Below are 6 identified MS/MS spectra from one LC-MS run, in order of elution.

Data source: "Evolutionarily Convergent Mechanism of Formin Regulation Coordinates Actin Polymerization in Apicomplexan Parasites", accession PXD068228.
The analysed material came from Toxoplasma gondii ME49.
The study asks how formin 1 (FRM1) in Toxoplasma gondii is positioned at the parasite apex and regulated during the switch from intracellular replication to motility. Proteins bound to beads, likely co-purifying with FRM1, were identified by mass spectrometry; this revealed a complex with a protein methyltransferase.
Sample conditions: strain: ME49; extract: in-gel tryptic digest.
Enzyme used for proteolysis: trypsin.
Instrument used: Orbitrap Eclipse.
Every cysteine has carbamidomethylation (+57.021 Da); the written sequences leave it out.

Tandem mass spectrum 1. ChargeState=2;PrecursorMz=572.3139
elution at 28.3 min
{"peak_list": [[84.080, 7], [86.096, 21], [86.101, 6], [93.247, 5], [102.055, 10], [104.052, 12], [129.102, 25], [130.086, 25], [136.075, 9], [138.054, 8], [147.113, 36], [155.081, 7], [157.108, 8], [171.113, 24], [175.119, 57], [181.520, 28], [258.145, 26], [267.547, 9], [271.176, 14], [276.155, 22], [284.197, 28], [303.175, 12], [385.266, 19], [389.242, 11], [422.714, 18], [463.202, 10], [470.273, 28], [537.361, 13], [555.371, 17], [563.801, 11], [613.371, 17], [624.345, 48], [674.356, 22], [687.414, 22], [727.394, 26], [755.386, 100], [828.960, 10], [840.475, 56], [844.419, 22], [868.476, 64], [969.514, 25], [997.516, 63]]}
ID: RALEPGMLEK
Confidence: 99%
Formula: C49H86N14O15S; Taxon: Toxoplasma gondii; Order not shown by the fragments: R1-E4, P5-G6
Interpreted peaks: Imm-K-NH3 84.080, Imm-L/I 86.096, Imm-E 102.055, Imm-M 104.052, y1-H2O 129.102, y1-NH3 130.086, y1 147.113, PG internal 155.081, y2-H2O 258.145, y2 276.155, y3 389.242, b4 470.273, prec-NH3^2 563.801, b6 624.345, y6 674.356, a7 727.394, b7 755.386, a8 840.475, b8 868.476, y9-H2O 969.514, b9 997.516

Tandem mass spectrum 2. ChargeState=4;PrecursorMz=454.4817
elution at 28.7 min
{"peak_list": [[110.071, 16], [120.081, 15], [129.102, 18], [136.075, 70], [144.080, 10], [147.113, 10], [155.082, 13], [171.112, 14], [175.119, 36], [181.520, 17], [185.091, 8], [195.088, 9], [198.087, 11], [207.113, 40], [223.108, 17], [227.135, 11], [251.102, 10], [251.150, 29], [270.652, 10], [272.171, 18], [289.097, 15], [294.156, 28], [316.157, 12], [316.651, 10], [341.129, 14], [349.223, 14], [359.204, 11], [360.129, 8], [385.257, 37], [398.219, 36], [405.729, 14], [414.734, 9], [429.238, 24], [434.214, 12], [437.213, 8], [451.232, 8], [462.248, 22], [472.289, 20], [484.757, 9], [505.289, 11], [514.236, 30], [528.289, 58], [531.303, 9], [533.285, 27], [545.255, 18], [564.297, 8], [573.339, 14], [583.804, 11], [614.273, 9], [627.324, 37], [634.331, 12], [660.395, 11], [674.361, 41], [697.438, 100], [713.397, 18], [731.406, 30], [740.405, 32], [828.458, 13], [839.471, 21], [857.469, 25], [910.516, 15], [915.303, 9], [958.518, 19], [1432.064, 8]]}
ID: LHFM[+15.9949]SQPTCPSKPLR
Confidence: 98%
Formula: C79H127N23O22S2; Taxon: Toxoplasma gondii; Order not shown by the fragments: L1-H2, P10-K12, P13-L14
Interpreted peaks: Imm-H 110.071, Imm-F 120.081, y1 175.119, PS internal 185.091, b2 251.150, b5^2 316.651, y6^2 349.223, y3 385.257, b3 398.219, y7^2 429.238, y9^2 528.289, b4 545.255, y10-NH3^2 583.804, b5-H2O 614.273, y11-NH3^2 627.324, y6 697.438, y7 857.469, y8 958.518

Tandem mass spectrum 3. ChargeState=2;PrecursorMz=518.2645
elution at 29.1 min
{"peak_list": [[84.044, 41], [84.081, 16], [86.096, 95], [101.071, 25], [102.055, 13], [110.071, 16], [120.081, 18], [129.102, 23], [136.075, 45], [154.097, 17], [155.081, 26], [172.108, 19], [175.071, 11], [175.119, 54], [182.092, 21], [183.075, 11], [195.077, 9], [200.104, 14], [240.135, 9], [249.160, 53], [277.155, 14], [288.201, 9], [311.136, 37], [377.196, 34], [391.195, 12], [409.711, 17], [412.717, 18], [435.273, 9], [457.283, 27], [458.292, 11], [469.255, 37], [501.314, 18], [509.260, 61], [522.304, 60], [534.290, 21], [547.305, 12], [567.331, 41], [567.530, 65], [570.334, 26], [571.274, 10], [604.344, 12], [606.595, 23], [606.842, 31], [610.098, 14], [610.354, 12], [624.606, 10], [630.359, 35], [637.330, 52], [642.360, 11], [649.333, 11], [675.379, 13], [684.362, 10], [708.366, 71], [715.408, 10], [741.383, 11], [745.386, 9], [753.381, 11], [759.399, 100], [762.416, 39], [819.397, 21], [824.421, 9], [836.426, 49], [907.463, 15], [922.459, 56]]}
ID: QAQADSFIR
Confidence: 99%
Formula: C44H70N14O15; Taxon: Toxoplasma gondii; Order not shown by the fragments: none
Interpreted peaks: Imm-Q-NH3 84.044, Imm-L/I 86.096, a1 101.071, Imm-F 120.081, a2 172.108, y1 175.119, b2-H2O 182.092, b2-NH3 183.075, b2 200.104, y2 288.201, b3-NH3 311.136, y7-H2O^2 409.711, y3 435.273, prec-H2O^2 509.260, y4 522.304, y5 637.330, y6 708.366, y7-NH3 819.397, y7 836.426, y8 907.463

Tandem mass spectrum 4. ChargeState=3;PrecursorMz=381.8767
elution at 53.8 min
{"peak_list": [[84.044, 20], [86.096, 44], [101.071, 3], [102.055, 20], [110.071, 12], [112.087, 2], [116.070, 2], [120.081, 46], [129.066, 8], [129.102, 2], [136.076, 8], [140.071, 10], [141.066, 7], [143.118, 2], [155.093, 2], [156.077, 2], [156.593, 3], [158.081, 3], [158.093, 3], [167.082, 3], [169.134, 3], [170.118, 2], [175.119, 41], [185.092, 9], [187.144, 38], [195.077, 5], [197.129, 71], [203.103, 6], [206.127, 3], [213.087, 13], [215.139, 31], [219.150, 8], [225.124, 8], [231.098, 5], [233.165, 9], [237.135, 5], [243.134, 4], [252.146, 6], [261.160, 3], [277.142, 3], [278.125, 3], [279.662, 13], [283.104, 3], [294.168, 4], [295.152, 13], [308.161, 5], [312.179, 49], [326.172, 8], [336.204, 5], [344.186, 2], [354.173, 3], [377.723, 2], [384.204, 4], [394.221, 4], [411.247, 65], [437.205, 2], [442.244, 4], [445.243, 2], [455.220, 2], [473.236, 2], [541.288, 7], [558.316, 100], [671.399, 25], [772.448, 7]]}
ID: ELETLFVHR
Confidence: 99%
Formula: C52H82N14O15; Taxon: Toxoplasma gondii; Order not shown by the fragments: E1-L2
Interpreted peaks: Imm-E-H2O 84.044, Imm-L/I 86.096, a1 102.055, Imm-H 110.071, Imm-R-NH3 112.087, Imm-F 120.081, y2^2 156.593, y1-NH3 158.093, y1 175.119, ET-CO internal 203.103, y3^2 206.127, ET-H2O internal 213.087, a2 215.139, b2-H2O 225.124, ET internal 231.098, LF-CO internal 233.165, VH internal 237.135, b2 243.134, LF internal 261.160, y4^2 279.662, y2-H2O 294.168, y2-NH3 295.152, y2 312.179, y5^2 336.204, a3 344.186, y6-H2O^2 377.723, FVH internal 384.204, y3-NH3 394.221, y3 411.247, y7-H2O^2 442.244, y4-NH3 541.288, y4 558.316, y5 671.399, y6 772.448

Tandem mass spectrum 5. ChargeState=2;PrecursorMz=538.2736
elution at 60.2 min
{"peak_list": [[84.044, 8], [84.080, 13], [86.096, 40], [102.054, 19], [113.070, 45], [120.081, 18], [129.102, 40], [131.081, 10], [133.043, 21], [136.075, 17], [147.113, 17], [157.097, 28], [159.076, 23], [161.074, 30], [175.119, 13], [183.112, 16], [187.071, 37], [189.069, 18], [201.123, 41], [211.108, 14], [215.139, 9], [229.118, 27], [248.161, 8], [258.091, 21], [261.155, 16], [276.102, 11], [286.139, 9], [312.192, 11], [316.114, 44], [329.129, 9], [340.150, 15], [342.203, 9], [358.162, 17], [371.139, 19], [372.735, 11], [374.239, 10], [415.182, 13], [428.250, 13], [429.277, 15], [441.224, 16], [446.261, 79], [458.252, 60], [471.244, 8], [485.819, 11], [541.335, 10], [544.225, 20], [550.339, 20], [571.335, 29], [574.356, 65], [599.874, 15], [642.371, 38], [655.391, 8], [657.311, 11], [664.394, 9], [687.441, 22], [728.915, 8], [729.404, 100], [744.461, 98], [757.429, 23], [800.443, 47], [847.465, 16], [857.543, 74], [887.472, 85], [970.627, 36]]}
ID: GMSASALPWR
Confidence: 99%
Formula: C47H74N14O13S; Taxon: Toxoplasma gondii; Order not shown by the fragments: G1-M2, P8-W9
Interpreted peaks: Imm-L/I 86.096, a2 161.074, y1 175.119, b2 189.069, b3-H2O 258.091, b3 276.102, b4-H2O 329.129, y3-NH3 441.224, y3 458.252, y4 571.335, y5 642.371, y6 729.404, y7 800.443, y8 887.472

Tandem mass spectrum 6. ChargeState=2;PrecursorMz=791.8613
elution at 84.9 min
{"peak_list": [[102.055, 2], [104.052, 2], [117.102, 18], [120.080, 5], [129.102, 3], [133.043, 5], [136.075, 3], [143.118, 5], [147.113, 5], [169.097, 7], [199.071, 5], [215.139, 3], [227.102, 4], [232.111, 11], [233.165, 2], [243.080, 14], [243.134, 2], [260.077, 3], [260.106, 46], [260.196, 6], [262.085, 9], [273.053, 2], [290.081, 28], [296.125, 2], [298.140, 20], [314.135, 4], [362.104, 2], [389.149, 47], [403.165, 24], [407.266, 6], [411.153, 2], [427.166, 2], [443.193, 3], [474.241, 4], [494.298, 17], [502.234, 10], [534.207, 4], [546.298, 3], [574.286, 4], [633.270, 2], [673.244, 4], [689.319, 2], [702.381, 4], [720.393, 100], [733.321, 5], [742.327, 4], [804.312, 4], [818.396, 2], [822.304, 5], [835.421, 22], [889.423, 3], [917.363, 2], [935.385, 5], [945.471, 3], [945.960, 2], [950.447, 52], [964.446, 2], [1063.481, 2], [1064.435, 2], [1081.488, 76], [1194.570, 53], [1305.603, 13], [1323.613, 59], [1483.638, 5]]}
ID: VCELMDDPESFLK
Confidence: 99%
Formula: C68H107N15O24S2; Taxon: Toxoplasma gondii; Order not shown by the fragments: P8-E9
Interpreted peaks: Imm-E 102.055, Imm-M 104.052, Imm-F 120.080, y1-H2O 129.102, Imm-C(cam) 133.043, y1 147.113, EL-CO internal 215.139, PE internal 227.102, a2 232.111, EL internal 243.134, b2 260.106, y2 260.196, CE-CO internal 262.085, CE internal 290.081, PES-H2O internal 296.125, PES internal 314.135, MDD internal 362.104, b3 389.149, CEL internal 403.165, y3 407.266, a4 474.241, y4 494.298, b4 502.234, CELM internal 534.207, PESFL internal 574.286, b5 633.270, y6-H2O 702.381, y6 720.393, y12-H2O^2 733.321, y12^2 742.327, y7-NH3 818.396, y7 835.421, y8 950.447, y9-H2O 1063.481, y9 1081.488, y10 1194.570, y11-H2O 1305.603, y11 1323.613, y12 1483.638